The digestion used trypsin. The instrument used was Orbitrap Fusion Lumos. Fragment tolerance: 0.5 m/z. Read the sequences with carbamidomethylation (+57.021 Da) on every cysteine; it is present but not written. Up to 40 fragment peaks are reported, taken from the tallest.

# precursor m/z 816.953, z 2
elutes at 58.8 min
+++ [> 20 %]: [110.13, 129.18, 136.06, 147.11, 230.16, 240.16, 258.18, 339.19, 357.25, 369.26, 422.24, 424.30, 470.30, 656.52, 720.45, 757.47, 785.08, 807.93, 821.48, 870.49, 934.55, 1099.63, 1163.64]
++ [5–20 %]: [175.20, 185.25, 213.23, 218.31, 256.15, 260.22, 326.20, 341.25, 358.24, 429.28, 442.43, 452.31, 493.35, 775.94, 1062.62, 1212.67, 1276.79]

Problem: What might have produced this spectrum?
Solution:
1. EKVITQLTGGLAGM[Oxidation]AK: 99%

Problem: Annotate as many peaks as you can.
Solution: 129.18 (y(1)-H2O), 147.11 (y(1)), 218.31 (y(2)), 230.16 (a(2)), 240.16 (b(2)-H2O), 258.18 (b(2)), 339.19 (b(3)-H2O), 357.25 (b(3)), 358.24 (b(3) 13C), 422.24 (y(4)), 442.43 (a(4)), 452.31 (b(4)-H2O), 470.30 (b(4)), 493.35 (y(5)), 720.45 (y(8)), 807.93 (parent-H2O 2+), 821.48 (y(9)), 934.55 (y(10)), 1062.62 (y(11)), 1163.64 (y(12)), 1276.79 (y(13))

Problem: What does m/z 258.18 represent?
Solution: The ion observed at m/z 258.18 is b(2). It represents the first 2 residues (EK), charge 1+.

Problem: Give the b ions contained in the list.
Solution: b2, b3 and b4.

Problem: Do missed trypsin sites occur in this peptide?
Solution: Missed sites: 1, after K2.